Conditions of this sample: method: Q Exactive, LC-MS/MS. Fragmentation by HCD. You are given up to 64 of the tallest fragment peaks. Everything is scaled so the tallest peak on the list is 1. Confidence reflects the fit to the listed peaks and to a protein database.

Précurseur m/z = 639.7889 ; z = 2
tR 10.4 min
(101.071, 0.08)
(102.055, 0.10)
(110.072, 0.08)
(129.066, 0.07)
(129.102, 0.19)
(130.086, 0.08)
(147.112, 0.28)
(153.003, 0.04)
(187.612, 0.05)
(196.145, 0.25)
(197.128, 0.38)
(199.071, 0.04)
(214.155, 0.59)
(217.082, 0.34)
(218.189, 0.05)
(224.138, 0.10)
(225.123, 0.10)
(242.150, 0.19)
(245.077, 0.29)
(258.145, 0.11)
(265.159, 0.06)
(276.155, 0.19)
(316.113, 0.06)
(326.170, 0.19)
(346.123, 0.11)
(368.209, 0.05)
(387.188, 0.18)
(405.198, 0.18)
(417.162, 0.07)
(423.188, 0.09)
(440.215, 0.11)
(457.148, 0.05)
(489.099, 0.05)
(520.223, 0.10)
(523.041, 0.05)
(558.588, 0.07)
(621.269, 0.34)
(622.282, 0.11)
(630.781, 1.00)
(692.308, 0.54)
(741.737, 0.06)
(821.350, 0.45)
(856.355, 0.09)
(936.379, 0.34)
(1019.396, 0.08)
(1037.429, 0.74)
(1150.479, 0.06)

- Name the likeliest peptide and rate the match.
    QLTDEATDEEK (99%)

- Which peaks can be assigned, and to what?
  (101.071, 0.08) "a1"
(102.055, 0.10) "Imm-E"
(110.072, 0.08) "none"
(129.066, 0.07) "none"
(129.102, 0.19) "y1-H2O"
(130.086, 0.08) "y1-NH3"
(147.112, 0.28) "y1"
(153.003, 0.04) "none"
(187.612, 0.05) "none"
(196.145, 0.25) "none"
(197.128, 0.38) "none"
(199.071, 0.04) "internal TD-H2O"
(214.155, 0.59) "a2"
(217.082, 0.34) "internal TD"
(218.189, 0.05) "none"
(224.138, 0.10) "b2-H2O"
(225.123, 0.10) "b2-NH3"
(242.150, 0.19) "b2"
(245.077, 0.29) "internal DE"
(258.145, 0.11) "y2-H2O"
(265.159, 0.06) "none"
(276.155, 0.19) "y2"
(316.113, 0.06) "internal DEA"
(326.170, 0.19) "b3-NH3"
(346.123, 0.11) "internal TDE"
(368.209, 0.05) "none"
(387.188, 0.18) "y3-H2O"
(405.198, 0.18) "y3"
(417.162, 0.07) "internal TDEA"
(423.188, 0.09) "none"
(440.215, 0.11) "b4-H2O"
(457.148, 0.05) "none"
(489.099, 0.05) "none"
(520.223, 0.10) "y4"
(523.041, 0.05) "none"
(558.588, 0.07) "none"
(621.269, 0.34) "y5"
(622.282, 0.11) "none"
(630.781, 1.00) "precursor-H2O 2+"
(692.308, 0.54) "y6"
(741.737, 0.06) "none"
(821.350, 0.45) "y7"
(856.355, 0.09) "none"
(936.379, 0.34) "y8"
(1019.396, 0.08) "none"
(1037.429, 0.74) "y9"
(1150.479, 0.06) "none"

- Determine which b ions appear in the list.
  b2.

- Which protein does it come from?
  Serine/threonine-protein phosphatase 4 regulatory subunit 3A (PPP4R3A, Q6IN85), residues 317 to 327.